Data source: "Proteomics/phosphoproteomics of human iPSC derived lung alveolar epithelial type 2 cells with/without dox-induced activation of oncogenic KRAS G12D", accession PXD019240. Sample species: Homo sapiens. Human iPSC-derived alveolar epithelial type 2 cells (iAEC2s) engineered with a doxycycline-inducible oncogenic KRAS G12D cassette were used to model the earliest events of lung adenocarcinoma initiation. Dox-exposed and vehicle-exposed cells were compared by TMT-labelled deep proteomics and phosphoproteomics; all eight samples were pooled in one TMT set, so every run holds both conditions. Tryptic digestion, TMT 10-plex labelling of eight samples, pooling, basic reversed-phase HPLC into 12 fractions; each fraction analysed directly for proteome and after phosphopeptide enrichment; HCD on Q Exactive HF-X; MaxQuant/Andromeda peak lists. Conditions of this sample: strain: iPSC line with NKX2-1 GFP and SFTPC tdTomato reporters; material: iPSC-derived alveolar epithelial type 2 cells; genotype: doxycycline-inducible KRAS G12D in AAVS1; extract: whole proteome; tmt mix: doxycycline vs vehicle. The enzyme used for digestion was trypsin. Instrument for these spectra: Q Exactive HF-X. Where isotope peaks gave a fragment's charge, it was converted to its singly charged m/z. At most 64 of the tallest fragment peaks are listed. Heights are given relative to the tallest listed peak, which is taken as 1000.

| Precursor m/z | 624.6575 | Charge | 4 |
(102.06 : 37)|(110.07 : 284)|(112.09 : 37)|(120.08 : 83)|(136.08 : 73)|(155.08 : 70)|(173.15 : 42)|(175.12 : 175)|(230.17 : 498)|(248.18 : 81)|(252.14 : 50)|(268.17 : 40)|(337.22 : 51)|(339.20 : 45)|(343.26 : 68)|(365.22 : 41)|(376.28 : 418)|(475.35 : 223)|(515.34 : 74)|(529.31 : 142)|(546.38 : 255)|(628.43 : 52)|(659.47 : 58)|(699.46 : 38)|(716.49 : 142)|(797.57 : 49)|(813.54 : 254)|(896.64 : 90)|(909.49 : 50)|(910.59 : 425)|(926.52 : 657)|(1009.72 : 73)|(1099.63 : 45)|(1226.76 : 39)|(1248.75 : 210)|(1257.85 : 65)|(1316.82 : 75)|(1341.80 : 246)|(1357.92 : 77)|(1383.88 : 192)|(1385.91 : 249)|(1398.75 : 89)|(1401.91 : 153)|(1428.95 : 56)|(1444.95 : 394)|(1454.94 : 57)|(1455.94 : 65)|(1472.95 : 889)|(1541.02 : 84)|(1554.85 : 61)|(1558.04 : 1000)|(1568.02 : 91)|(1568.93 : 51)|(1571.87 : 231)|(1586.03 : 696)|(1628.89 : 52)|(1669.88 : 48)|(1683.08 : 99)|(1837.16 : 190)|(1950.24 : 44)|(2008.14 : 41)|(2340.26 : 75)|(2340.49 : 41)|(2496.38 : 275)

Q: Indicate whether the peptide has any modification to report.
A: Yes, it bears a TMT 6/10/11-plex tag on the N-terminus, a TMT 6/10/11-plex tag on K3, a TMT 6/10/11-plex tag on K5 and a TMT 6/10/11-plex tag on K15.

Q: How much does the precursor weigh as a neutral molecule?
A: It is 2494.601 Da, since (m/z − 1.00728) × 4 gives that value.

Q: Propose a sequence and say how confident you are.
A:
1. [TMT6plex]-AEK[TMT6plex]LK[TMT6plex]QSLPPGLAVK[TMT6plex], 99%

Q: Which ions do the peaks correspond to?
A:
376.28,y1
475.35,y2
546.38,y3
659.47,y4
716.49,y5
813.54,y6
910.59,y7
1257.85,b5
1385.91,b6
1472.95,b7
1586.03,b8
1683.08,b9
1837.16,b11
1950.24,b12
699.46,y5-NH3
1454.94,b7-H2O
1568.02,b8-H2O
1357.92,a6
1444.95,a7
1558.04,a8
252.14,int(PPG)
268.17,int(PGL)
339.20,int(PGLA)
365.22,int(LPPG)
102.06,E immonium
230.17,intact tag
1455.94,b7-H2O isotope

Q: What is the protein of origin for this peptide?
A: Large ribosomal subunit protein eL38 (RPL38, P63173), residues 53 to 67.